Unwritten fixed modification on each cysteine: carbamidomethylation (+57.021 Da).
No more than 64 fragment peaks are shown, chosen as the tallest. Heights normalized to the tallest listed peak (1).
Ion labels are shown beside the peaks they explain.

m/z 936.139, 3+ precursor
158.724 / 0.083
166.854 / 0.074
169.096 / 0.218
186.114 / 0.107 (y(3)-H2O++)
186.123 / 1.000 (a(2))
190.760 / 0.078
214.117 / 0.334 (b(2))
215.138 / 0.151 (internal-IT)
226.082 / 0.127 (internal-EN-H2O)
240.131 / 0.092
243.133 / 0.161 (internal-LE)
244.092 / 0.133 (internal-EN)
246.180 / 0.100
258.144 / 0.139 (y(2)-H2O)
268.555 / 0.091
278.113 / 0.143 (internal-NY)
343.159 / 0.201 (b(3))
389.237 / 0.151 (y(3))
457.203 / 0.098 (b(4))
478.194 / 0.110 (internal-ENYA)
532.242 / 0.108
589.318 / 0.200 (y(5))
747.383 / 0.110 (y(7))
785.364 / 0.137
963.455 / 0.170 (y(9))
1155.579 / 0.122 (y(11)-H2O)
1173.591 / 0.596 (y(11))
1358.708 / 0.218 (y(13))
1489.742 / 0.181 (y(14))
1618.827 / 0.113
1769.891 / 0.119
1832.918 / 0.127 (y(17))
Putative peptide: NVENYAAVITLEMGKPISESAAEIEK, probability 90%
Modifications: none | Share of listed intensity explained: 79% | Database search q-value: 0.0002 | Protein's organism: Flavobacterium johnsoniae | Neutral mass: 2805.395 Da

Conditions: Biological source: Flavobacterium johnsoniae UW101. Sample conditions: strain: UW101; material: soluble fraction; extract: SDS-PAGE gel bands, trypsin digest. The protease here was trypsin. MS instrument: Orbitrap Fusion Lumos.